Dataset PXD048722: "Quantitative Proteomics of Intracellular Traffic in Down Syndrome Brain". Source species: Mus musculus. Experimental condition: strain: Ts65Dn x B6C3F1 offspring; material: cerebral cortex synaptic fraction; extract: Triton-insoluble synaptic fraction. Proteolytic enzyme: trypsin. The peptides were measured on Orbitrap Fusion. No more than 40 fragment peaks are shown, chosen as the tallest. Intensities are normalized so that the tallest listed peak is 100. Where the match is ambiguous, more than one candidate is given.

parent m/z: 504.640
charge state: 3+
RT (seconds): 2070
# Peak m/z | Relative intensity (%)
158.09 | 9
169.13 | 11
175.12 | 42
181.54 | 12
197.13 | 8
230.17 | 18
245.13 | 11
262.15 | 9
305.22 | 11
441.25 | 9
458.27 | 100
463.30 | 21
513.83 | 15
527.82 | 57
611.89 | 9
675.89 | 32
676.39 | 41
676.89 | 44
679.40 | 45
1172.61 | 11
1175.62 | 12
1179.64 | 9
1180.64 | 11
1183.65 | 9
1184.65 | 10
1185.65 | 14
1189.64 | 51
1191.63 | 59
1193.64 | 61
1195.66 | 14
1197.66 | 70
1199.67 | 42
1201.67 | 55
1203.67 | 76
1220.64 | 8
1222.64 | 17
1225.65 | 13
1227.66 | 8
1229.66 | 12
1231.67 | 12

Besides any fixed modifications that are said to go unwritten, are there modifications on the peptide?
Yes. To report: a TMTpro tag on the N-terminus and a TMTpro tag on K3.

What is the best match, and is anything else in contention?
(+304.21)-TSK(+304.21)EPVSR (confidence 0.99)

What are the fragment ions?
y1-NH3 (158.09), y1 (175.12), y2-NH3 (245.13), y2 (262.15), tag ion (305.22), y4-NH3 (441.25), y4 (458.27), b3++ (463.30), b4++ (527.82)

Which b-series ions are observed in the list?
b3 and b4.